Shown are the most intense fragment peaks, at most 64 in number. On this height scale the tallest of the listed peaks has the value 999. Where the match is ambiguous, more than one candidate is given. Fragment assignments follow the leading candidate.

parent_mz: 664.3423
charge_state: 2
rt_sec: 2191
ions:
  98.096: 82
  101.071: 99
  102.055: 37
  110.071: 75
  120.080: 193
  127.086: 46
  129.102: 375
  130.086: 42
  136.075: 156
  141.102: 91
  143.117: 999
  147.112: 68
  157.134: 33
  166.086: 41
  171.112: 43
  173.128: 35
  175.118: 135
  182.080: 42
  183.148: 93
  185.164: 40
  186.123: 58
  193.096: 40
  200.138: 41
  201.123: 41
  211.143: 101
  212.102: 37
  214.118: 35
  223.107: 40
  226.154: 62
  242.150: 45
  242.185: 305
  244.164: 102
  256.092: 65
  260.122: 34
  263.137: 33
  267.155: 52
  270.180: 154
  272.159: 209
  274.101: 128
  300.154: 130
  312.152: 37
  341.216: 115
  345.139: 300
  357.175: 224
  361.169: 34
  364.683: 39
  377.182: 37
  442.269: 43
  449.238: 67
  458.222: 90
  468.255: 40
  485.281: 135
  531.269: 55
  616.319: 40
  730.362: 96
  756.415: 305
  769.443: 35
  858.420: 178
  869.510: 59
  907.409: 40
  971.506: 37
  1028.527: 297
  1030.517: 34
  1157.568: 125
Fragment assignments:
- 101.071: Q immonium
- 102.055: E immonium
- 143.117: a1
- 171.112: b1
- 175.118: y1
- 272.159: a2
- 300.154: b2
- 357.175: b3
- 468.255: y4-NH3
- 485.281: y4
- 616.319: y5
- 730.362: y6
- 858.420: y7
- 971.506: y8
- 1028.527: y9
- 1157.568: y10
ID: [Carbamidomethyl]-IEGIQNMPNVR - 85% or none of these - 15%
Chemical formula: C55H94N18O18S | Calculated monoisotopic mass: 1326.6714 Da | Bond coverage: 8 of 10 | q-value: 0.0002 | Precursor neutral mass: 1326.670 Da | Residues the ladder does not order: P8-V10

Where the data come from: The sample: material: liver. Digest: trypsin. Which fragmentation method? HCD.